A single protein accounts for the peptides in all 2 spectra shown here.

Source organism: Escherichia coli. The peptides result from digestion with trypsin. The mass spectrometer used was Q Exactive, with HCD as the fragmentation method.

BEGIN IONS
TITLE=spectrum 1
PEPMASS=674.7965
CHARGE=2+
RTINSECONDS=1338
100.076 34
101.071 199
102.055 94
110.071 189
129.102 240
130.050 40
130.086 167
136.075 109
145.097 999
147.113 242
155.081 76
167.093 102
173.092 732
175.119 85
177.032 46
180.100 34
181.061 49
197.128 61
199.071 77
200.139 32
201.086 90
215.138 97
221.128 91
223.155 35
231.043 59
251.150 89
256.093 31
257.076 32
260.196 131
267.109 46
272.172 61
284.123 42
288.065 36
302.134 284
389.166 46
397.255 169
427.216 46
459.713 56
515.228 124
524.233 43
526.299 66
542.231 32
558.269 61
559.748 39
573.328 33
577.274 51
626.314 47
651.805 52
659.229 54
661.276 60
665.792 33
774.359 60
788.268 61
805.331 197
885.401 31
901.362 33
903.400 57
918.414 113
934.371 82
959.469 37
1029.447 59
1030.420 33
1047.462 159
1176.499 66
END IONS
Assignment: TAEIC[+305.0682]EHLK
Conf.: very likely
Assigned peaks:
145.097: a2
173.092: b2
302.134: b3
147.113: y1
129.102: y1-H2O
110.071: H immonium
397.255: y3
130.086: y1-NH3
1047.462: y6
260.196: y2
515.228: y6-H2O²⁺
102.055: E immonium
201.086: internal AE
251.150: internal HL
934.371: y5
155.081: b2-H2O
1176.499: y7
526.299: y4
788.268: internal IC[+305.0682]EH
1029.447: y6-H2O
267.109: internal EH
524.233: y6²⁺
284.123: b3-H2O
223.155: internal HL-CO
665.792: precursor-H2O²⁺

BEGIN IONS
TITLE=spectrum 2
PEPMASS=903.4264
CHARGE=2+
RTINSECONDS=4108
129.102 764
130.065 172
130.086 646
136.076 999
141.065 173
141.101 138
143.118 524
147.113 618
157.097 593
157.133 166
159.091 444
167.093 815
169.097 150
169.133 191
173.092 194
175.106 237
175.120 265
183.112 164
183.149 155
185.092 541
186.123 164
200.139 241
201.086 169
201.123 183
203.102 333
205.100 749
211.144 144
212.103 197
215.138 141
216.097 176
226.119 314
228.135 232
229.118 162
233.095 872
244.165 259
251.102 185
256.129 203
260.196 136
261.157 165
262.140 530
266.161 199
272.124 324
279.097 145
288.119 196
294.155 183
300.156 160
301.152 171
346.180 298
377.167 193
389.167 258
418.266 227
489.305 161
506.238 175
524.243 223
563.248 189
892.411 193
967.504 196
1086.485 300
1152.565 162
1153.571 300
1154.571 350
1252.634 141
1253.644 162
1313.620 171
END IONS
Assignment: TMLFNIH[+57.0215]TLDWDDK
Conf.: very likely
Assigned peaks:
233.095: b2
129.102: y1-H2O
205.100: a2
130.086: y1-NH3
147.113: y1
262.140: y2
159.091: W immonium
1086.485: y8
346.180: b3
524.243: internal H[+57.0215]TLD
377.167: y3
892.411: y7
563.248: y4
1313.620: y10

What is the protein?
Glycerol kinase (glpK, P0A6F4).

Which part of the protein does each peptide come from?
TAEICEHLK (109-117), TMLFNIHTLDWDDK (190-203).

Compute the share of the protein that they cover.
The covered part amounts to 23 of 502 residues (5%).